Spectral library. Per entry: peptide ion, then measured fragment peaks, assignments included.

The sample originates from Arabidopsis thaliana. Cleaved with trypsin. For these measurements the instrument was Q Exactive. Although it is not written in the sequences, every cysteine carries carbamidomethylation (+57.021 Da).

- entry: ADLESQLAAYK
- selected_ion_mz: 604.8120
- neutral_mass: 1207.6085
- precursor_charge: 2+
# Peak m/z,rel_int,Ion
909.472,46,y8
832.439,19,
831.433,19,
780.426,96,y7
565.337,31,y5
521.273,61,
491.293,42,
452.250,65,y4
440.214,17,
381.213,70,y3
329.184,19,internal SQL
310.176,92,y2
300.155,18,b3
243.134,53,internal LE
229.119,20,internal DL
229.100,10,
216.086,175,
215.139,76,internal LE-CO
212.103,30,
201.123,111,internal DL-CO
199.108,53,
197.128,23,
187.144,32,
187.072,71,b2
185.164,20,
181.097,21,
175.119,138,
171.113,32,
169.097,33,
159.092,30,
159.077,82,a2
147.113,187,y1
143.118,18,
141.103,19,
141.066,70,
136.076,294,Imm-Y
133.043,33,
130.087,129,y1-NH3
129.103,281,y1-H2O
129.066,32,
120.081,304,
110.072,155,
102.055,76,Imm-E
101.071,88,Imm-Q
86.097,999,Imm-L/I
84.082,289,Imm-K-NH3
84.045,122,Imm-E-H2O
Confidence in the match: near certain

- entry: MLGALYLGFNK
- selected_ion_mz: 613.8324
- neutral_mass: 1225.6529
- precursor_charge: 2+
# Peak m/z,rel_int,Ion
982.539,67,y9
855.466,13,
854.481,31,y7
741.393,124,y6
604.365,13,
578.331,142,y5
519.731,15,
465.247,220,y4
408.228,82,y3
405.216,30,internal GALY
373.190,33,b4
358.068,33,
357.069,55,
356.069,28,
334.177,13,internal YLG
302.153,193,b3
277.155,53,internal LY
261.156,160,y2
249.161,51,internal LY-CO
245.132,195,b2
244.167,49,
244.129,80,y2-NH3
242.150,245,internal LGA
226.119,110,
217.137,962,a2
215.139,49,
209.092,28,
201.124,33,
197.129,54,
193.098,50,
187.109,13,
185.166,31,
175.119,146,
173.130,51,
172.116,506,
171.113,95,internal LG
169.134,48,
159.113,163,
147.113,193,y1
143.118,32,internal LG-CO
136.076,441,Imm-Y
130.086,89,y1-NH3
129.103,509,y1-H2O
120.081,461,Imm-F
110.072,103,
104.054,502,Imm-M
102.056,52,
101.072,47,
98.097,13,
87.056,37,Imm-N
86.097,999,Imm-L/I
Confidence in the match: near certain